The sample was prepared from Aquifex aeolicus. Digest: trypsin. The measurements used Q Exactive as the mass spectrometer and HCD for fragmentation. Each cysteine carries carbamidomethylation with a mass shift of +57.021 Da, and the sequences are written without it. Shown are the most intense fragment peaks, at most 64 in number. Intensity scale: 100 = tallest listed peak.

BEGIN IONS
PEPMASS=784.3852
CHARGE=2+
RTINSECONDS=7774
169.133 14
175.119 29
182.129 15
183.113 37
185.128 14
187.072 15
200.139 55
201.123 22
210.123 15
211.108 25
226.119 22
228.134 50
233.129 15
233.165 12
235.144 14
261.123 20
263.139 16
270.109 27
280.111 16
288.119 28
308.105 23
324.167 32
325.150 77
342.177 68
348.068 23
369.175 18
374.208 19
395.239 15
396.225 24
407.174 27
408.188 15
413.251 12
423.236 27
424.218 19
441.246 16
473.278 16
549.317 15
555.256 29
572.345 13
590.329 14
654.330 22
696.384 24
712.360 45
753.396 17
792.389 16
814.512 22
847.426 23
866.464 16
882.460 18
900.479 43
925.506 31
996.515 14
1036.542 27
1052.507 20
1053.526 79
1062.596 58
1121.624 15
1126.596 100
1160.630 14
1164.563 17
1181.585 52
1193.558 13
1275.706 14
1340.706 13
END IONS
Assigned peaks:
ion	m/z
y_8	1053.53
y_9	1181.59
y_1	175.12
b_3	288.12
b_3-H2O	270.11
y_5	696.38
y_6	882.46
b_4-H2O	369.18
y_9-NH3	1164.56
b_2	187.07
y_4	549.32
y_7	996.52
Possible identities:
1. GETVQGNWFFQVR: very strong, 99%
Modified residues: none
Formula: C72H102N20O20
Monoisotopic mass: 1566.7579 Da
Explained intensity: 20%
Protein match: Chaperone protein DnaJ 2 (dnaJ2, O66921)
Species: Aquifex aeolicus
Residues whose order the peaks leave open: G1-E2, F10-V12
Likely interfering peptide: QVNVPYIVVFM[+15.9949]NK/2 at m/z 783.92, with b_2 228.13, b_3 342.18, y_3 408.19, b_4 441.25, y_4 555.26, y_5 654.33, y_6 753.40, y_9 1126.60